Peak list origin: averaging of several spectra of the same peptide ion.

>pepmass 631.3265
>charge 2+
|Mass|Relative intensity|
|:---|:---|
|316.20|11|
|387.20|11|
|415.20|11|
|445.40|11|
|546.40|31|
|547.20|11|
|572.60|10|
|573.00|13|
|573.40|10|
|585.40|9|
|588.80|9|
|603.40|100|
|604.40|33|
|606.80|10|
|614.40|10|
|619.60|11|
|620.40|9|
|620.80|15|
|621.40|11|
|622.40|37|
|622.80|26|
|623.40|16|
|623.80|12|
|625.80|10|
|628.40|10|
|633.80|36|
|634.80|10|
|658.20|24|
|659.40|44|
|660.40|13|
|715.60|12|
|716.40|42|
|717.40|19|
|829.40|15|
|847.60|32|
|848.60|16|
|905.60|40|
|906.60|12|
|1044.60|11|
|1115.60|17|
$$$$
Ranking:
#1 AEDVMIGTQVAK	99%
Modifications: none
Calculated monoisotopic mass: 1260.6384 Da
Share of listed intensity explained: 54%
Bonds covered: 7 of 11
Peak annotations: 445.40 (y4) | 546.40 (y5) | 603.40 (y6) | 847.60 (y8) | 316.20 (b3) | 415.20 (b4) | 659.40 (b6) | 1044.60 (b10) | 1115.60 (b11) | 585.40 (y6-H2O) | 387.20 (a4) | 716.40 (y7 or b7) | 622.40 (parent-H2O^2+) | 604.40 (y6 isotope) | 660.40 (b6 isotope) | 848.60 (y8 isotope)

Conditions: The sample was obtained from Danio rerio. Precursors were fragmented using CID. Expect fragment mass errors of up to 0.5 m/z.